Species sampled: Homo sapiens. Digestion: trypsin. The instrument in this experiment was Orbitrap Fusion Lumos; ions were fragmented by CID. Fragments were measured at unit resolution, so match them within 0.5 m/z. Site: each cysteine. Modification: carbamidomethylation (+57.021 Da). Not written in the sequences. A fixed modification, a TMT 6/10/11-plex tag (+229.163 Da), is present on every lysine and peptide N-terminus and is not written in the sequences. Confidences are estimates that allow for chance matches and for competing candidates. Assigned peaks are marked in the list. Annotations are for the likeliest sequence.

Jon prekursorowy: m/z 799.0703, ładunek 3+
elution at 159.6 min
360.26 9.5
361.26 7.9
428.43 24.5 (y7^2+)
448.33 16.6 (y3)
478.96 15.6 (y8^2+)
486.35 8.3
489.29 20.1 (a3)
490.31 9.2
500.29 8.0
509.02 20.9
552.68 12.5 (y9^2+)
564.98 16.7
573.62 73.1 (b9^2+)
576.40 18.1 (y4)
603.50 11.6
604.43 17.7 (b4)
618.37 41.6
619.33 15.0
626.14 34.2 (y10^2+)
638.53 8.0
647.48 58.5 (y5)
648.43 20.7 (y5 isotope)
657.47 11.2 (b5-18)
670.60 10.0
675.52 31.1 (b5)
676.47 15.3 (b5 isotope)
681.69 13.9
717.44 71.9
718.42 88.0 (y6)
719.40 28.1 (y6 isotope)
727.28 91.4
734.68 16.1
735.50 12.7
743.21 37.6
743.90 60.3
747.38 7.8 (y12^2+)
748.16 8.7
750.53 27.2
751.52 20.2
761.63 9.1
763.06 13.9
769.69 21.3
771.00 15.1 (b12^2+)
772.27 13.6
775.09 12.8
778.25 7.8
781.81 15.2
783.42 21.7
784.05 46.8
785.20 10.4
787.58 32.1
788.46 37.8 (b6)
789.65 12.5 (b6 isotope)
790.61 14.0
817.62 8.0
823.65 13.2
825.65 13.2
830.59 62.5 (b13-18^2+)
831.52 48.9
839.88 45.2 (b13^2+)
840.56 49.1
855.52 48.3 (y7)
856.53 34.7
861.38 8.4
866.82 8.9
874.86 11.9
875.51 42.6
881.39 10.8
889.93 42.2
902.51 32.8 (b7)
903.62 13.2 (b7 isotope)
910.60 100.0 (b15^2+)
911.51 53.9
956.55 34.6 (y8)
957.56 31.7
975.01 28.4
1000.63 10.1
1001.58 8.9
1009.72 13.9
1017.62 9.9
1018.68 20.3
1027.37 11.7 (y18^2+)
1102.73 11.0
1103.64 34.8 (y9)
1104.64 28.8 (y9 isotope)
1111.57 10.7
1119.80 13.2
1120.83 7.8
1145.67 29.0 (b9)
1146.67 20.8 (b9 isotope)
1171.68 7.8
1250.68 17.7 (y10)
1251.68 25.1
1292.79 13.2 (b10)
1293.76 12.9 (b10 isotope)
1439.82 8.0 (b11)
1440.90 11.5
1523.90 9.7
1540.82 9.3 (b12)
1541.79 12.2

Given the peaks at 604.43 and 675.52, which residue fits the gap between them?
Observed difference: 71.09. Matching residue: alanine (A). Residue mass: 71.04.

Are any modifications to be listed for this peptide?
Modifications to report: none.

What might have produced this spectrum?
LSSSALNNEFFTHAAQSWR - very high